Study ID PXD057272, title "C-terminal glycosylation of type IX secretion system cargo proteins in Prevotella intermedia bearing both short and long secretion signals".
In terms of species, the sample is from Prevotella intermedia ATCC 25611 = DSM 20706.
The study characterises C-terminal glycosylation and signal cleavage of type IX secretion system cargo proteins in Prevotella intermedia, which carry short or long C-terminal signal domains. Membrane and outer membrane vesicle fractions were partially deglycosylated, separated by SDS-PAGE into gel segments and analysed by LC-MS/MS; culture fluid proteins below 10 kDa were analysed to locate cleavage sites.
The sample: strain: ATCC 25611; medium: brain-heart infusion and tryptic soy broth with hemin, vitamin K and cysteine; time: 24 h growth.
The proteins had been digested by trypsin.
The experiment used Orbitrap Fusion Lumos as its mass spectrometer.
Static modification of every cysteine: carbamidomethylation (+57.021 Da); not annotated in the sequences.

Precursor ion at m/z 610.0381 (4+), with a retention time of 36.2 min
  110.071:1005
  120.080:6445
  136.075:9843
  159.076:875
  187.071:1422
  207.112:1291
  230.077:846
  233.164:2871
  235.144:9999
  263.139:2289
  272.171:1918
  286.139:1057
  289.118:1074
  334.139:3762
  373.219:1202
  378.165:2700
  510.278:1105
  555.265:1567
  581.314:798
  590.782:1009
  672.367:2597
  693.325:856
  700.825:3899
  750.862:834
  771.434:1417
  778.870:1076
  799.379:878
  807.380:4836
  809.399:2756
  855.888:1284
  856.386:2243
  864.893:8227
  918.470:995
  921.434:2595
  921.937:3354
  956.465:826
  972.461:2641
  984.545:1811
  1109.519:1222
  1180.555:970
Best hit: YVDAFIDGGVGYSHFNNAHTPR 75% / another sequence or form 25%
Annotation: 235.144 a2, 136.075 imm(Y), 864.893 y16(2+), 120.080 imm(F), 807.380 y15(2+), 700.825 y12(2+), 334.139 internal DAF, 921.937 y17(2+) isotope, 809.399 y7, 378.165 b3, 921.434 y17(2+), 263.139 b2, 856.386 y16-17(2+), 272.171 y2, 187.071 internal DA, 855.888 y16-18(2+), 373.219 y3, 510.278 y4, 778.870 y14(2+), 286.139 internal VDA, 590.782 y10(2+), 110.071 imm(H), 1180.555 y10, 159.076 internal DA-28, 230.077 internal DGG, 956.465 y8, 581.314 y5